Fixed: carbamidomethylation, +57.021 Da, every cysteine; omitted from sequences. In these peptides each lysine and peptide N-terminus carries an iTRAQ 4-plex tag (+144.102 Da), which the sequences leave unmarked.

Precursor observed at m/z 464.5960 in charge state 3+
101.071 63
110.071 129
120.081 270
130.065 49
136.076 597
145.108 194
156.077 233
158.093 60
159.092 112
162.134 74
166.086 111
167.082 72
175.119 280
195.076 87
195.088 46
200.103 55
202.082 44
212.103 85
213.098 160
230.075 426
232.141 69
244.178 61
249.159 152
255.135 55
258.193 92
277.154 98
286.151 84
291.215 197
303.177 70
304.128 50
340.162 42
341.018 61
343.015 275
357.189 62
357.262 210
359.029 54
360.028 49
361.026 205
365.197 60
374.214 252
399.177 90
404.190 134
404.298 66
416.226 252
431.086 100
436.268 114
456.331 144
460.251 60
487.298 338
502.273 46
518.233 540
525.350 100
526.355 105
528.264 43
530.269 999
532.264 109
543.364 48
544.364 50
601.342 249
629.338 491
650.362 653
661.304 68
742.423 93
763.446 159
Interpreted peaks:
y1 +R	175.119
y2 +Q	303.177
y3 +A	374.214
y4 +L	487.298
y5 +Y	650.362
y6 +L	763.446
b1 +V	244.178
b3 +GD	416.226
b4 +N	530.269
b5 +V	629.338
b6 +L	742.423
y1-NH3	158.093
y2-NH3	286.151
y3-NH3	357.189
a4	502.273
a5	601.342
int(AQ)	200.103
int(DN-CO)	202.082
int(DN)	230.075
int(LY-CO)	249.159
int(LY)	277.154
imm(Q)	101.071
imm(Y)	136.076
whole tag	145.108
Likeliest peptide: VGDNVLYLAQR, 0.99
Modifications: only the fixed ones
Calculated monoisotopic mass: 1390.7690 Da
Taxon: Mus musculus
Neutral mass: 1390.766 Da
Stretches of unproven order: G2-D3

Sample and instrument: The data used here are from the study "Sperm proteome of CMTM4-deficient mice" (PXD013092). The sample derives from Mus musculus. The sample: material: sperm; itraq mix: Cmtm4 knockout and wild type. The digestion used trypsin. The measurements were made on Q Exactive.